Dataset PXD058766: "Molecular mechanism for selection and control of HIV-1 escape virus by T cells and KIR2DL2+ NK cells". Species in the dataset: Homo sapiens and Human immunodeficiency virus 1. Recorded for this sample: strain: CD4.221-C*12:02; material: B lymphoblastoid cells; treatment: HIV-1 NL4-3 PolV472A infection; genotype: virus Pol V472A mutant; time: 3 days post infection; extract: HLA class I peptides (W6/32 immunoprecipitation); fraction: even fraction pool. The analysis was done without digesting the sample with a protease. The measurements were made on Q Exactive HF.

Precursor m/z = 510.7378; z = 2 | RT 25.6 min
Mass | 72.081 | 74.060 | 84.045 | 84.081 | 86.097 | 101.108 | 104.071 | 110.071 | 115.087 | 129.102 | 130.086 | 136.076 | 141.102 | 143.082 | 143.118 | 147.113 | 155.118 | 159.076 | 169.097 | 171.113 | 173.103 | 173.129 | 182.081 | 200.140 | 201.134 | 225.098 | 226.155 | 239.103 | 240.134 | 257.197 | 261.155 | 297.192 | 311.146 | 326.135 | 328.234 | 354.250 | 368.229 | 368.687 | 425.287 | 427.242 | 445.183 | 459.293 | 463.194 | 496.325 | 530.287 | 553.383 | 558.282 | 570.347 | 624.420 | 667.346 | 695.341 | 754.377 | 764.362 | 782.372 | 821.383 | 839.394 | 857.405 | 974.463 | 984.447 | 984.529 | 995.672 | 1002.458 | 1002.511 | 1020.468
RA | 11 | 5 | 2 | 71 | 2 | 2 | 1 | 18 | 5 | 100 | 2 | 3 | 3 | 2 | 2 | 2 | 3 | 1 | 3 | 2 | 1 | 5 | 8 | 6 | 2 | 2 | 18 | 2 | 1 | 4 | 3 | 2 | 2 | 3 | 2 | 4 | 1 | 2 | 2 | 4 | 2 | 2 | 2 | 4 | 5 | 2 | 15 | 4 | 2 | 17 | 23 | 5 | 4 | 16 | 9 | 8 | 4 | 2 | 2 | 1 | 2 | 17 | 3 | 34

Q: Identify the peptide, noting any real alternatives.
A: {"RAAQMHSGY": "99%"}

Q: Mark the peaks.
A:
- 1020.468: precursor+
- 695.341: b6+
- 110.071: imm. H
- 667.346: a6+
- 782.372: b7+
- 558.282: b5+
- 821.383: b8-H2O+
- 839.394: b8+
- 182.081: y1+
- 754.377: a7+
- 530.287: a5+
- 427.242: b4+
- 764.362: b7-H2O+
- 136.076: imm. Y
- 326.135: y3+
- 463.194: y4+
- 239.103: y2+
- 84.045: imm. Q-NH3
- 445.183: y4-H2O+

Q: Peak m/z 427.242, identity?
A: The ion at m/z 427.242 is b4+, corresponding to the first 4 residues (RAAQ), charge 1+.